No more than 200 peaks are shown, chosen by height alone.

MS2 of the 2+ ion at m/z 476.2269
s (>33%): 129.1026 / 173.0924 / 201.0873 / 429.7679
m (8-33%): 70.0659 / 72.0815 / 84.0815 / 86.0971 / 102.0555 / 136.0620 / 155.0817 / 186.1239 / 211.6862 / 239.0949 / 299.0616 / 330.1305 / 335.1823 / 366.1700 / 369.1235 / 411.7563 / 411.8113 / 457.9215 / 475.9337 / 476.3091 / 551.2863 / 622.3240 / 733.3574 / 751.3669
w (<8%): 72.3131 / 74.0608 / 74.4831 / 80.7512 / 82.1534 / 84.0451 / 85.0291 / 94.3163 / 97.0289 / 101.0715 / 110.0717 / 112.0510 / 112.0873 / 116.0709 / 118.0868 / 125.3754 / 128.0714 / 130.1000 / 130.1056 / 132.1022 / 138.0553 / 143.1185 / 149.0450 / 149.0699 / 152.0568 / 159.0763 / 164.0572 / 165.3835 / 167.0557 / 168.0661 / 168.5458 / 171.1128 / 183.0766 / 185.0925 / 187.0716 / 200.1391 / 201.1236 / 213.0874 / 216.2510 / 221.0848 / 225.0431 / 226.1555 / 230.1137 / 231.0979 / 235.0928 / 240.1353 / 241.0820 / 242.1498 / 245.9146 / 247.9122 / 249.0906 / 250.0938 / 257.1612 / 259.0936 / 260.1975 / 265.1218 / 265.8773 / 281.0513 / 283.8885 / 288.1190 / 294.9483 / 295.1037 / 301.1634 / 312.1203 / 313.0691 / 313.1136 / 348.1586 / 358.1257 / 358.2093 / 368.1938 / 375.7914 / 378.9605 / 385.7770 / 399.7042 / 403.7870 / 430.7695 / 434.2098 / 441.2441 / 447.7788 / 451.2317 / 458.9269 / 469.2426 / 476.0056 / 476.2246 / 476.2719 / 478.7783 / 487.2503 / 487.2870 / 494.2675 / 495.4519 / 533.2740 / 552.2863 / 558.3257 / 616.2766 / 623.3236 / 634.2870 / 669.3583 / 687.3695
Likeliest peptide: AEEAGKTM(+15.99)V (very strong, 99%)
Formula: C38H66N10O16S
Precursor error: +1.4 ppm
Intensity explained: 39%
Species: Homo sapiens
Neutral mass: 950.439 Da
Peak labels:
a(2) 173.0924
b(2) 201.0873
imm K-NH3 84.0815
y(5) 551.2863
imm E 102.0555
y(6) 622.3240
y(7) 751.3669
imm V 72.0815
b(3) 330.1305
y(7)-H2O 733.3574
y(3) 366.1700
imm E-H2O 84.0451
y(5)-CH4SO 487.2870
y(2)-CH4SO 201.1236
y(1) 118.0868
y(6)-CH4SO 558.3257
y(5) M+1 552.2863
y(4) 494.2675
imm T 74.0608
y(2) 265.1218
y(6) M+1 623.3236
y(7)-CH4SO 687.3695
precursor²⁺ 476.2246
int. AGK 257.1612
b(2)-H2O 183.0766
b(3)-H2O 312.1203
int. AGKT 358.2093
y(5)-H2O 533.2740
int. GKTM(+15.99) 434.2098
y(3)-H2O 348.1586

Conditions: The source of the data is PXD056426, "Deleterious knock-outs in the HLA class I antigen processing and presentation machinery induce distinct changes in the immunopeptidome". Species: Homo sapiens. Sample details: strain: HAP1; material: cultured cells; extract: HLA class I immunopeptides (W6/32 immunoprecipitation). Which protease was used? None; the peptides were measured undigested. Instrument: Q Exactive HF, HCD.